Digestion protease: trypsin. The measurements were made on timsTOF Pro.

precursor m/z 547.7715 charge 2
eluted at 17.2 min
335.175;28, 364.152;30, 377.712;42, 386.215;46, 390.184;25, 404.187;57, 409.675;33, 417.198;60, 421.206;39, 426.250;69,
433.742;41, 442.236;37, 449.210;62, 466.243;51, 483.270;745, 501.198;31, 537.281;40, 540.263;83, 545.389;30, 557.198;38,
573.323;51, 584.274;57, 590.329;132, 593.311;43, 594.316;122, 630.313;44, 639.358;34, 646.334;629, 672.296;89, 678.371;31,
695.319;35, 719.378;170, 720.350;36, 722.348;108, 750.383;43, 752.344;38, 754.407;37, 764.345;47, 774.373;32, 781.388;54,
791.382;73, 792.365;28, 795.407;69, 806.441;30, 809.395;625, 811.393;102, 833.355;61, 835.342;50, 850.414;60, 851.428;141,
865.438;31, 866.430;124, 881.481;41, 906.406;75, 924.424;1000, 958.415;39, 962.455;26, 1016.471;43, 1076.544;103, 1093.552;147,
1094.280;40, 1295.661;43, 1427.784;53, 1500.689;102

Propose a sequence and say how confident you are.
GIDYYPRPN 99%

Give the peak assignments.
y7 = 924.424, y4 = 483.270, y5 = 646.334, y6 = 809.395, y7-H2O = 906.406, b4 = 449.210, y4-NH3 = 466.243, y3 = 386.215, y6-NH3 = 792.365